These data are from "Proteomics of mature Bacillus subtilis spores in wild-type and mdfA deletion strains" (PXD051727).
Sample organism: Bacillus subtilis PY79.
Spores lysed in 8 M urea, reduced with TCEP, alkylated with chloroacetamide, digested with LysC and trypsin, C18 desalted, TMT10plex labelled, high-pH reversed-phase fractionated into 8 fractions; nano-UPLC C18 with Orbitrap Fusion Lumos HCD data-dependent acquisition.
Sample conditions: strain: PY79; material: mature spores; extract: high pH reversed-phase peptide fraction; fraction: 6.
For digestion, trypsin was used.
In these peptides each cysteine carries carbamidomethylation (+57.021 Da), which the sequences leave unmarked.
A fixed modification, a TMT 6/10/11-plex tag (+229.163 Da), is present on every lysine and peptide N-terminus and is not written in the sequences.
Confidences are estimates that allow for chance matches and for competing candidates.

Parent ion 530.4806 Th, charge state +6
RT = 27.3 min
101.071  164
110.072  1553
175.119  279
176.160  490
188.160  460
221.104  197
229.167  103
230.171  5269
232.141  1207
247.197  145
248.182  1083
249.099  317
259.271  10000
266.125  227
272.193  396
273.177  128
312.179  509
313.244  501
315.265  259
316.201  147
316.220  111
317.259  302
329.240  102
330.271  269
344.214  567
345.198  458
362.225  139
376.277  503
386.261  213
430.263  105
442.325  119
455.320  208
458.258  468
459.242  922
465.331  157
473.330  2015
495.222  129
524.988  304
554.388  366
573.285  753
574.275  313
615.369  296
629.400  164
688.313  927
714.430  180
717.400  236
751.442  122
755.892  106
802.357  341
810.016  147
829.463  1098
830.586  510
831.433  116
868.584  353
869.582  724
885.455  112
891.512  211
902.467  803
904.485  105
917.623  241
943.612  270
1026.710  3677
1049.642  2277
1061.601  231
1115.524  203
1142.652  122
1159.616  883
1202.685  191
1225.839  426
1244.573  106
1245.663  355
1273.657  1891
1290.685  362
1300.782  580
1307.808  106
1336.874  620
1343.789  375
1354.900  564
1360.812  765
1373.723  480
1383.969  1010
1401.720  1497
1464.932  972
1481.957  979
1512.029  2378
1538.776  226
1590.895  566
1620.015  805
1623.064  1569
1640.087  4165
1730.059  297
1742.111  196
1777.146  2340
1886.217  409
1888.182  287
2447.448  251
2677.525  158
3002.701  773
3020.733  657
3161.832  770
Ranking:
* NNN(deam)N(deam)NKNQHQQKPVKPK: low
* NN(deam)NN(deam)NKNQHQQKPVKPK: very low
* N(deam)NNN(deam)NKNQHQQKPVKPK: very low
The doubt is over which residue is modified.
Protein: Translation initiation factor IF-2 (infB, P17889) | Protein positions: 114-130 | Organism: Bacillus subtilis
Fragment ions, taking the likeliest candidate: 376.277 y1, 473.330 y2, 830.586 y3, 465.331 y4++, 1026.710 y5, 1383.969 y6, 1512.029 y7, 1640.087 y8, 1777.146 y9, 1360.812 y15++, 344.214 b1, 458.258 b2, 573.285 b3, 688.313 b4, 802.357 b5, 1159.616 b6, 1273.657 b7, 1401.720 b8, 1538.776 b9, 455.320 y2-H2O, 1623.064 y8-NH3, 1888.182 y10-NH3, 316.220 a1, 430.263 a2, 1245.663 a7, 1373.723 a8, 554.388 internal-KPV, 751.442 internal-HQQK, 101.071 immonium Q, 110.072 immonium H, 230.171 intact tag